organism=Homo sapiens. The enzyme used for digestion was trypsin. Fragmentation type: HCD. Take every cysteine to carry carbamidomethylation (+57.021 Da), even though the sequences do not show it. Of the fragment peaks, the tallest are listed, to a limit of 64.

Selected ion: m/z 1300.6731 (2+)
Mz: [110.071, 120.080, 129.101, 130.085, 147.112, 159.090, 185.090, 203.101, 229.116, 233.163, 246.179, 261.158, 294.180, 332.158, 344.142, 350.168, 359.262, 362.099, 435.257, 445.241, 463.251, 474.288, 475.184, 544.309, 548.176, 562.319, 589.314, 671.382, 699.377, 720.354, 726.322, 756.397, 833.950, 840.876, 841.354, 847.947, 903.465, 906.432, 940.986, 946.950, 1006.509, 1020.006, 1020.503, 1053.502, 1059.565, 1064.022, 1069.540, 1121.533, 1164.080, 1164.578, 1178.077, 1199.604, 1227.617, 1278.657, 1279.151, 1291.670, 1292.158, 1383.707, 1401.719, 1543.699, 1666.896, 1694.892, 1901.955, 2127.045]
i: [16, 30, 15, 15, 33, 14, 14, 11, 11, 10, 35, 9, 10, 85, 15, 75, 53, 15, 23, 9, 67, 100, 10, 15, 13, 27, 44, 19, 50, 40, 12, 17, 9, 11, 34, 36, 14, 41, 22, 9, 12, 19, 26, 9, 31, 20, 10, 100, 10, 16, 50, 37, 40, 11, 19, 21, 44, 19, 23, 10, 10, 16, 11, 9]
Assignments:
* 147.112 = y1
* 246.179 = y2
* 359.262 = y3
* 474.288 = y4
* 589.314 = y5
* 720.354 = y6
* 906.432 = y7
* 1199.604 = y10
* 1901.955 = y17
* 1020.006 = y18(2+)
* 1069.540 = y19(2+)
* 203.101 = b2
* 350.168 = b3
* 463.251 = b4
* 562.319 = b5
* 699.377 = b6
* 756.397 = b7
* 903.465 = b8
* 1059.565 = b9
* 1401.719 = b13
* 1694.892 = b16
* 847.947 = b16(2+)
* 940.986 = b17(2+)
* 1006.509 = b18(2+)
* 2127.045 = b19
* 1064.022 = b19(2+)
* 1121.533 = b20(2+)
* 1178.077 = b21(2+)
* 1227.617 = b22(2+)
* 129.101 = y1-H2O
* 130.085 = y1-NH3
* 185.090 = b2-H2O
* 332.158 = b3-H2O
* 445.241 = b4-H2O
* 544.309 = b5-H2O
* 1383.707 = b13-H2O
* 435.257 = a4
* 671.382 = a6
* 1666.896 = a16
* 1292.158 = p-NH3(2+)
* 229.116 = internal DL
* 233.163 = internal FI-CO
* 261.158 = internal FI
* 294.180 = internal PPV
* 344.142 = internal DDL
* 362.099 = internal MDD
* 475.184 = internal MDDL
* 548.176 = internal WMDD
* 726.322 = internal PPVWMD
* 110.071 = imm H
* 120.080 = imm F
* 159.090 = imm W
* 1020.503 = y18(2+) iso1
Sequence: TTFIVHGFRPTGSPPVWMDDLVK (prob. 99%)
PTMs: none; Elemental formula: C121H182N30O32S; Theoretical neutral mass: 2599.3257 Da; Bonds covered: 16 of 22; Species: Homo sapiens; Neutral mass: 2599.332 Da; Order not shown by the fragments: P10-S13, P14-V16